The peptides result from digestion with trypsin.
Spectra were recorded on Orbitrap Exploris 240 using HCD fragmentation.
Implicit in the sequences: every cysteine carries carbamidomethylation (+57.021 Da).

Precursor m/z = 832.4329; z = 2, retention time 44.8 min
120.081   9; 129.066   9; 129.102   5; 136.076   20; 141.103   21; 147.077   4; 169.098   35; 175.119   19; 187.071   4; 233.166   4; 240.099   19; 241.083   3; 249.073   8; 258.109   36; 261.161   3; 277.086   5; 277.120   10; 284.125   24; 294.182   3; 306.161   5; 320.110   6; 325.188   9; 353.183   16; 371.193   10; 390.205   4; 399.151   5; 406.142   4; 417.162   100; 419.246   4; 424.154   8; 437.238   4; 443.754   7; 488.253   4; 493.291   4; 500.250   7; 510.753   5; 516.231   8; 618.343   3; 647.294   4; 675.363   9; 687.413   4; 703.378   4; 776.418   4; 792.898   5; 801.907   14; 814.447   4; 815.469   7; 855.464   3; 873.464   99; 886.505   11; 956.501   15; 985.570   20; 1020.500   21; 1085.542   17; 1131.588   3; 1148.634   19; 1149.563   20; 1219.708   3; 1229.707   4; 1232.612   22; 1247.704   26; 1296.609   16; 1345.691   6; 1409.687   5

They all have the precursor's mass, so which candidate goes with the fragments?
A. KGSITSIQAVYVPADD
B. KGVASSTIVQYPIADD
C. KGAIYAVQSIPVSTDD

A: KGSITSIQAVYVPADD. b and y ions with a match: 12 for A, 2 for B and 1 for C.

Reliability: very strong, 99%
Assignments:
136.076 → Y immonium
169.098 → b(2)-NH3
249.073 → y(2)
284.125 → internal-PAD
320.110 → y(3)
399.151 → y(4)-H2O
417.162 → y(4)
443.754 → b(9)^2
493.291 → b(10)^2
516.231 → y(5)
687.413 → b(7)
815.469 → b(8)
886.505 → b(9)
985.570 → b(10)
1148.634 → b(11)
1219.708 → a(12)
1229.707 → b(12)-H2O
1247.704 → b(12)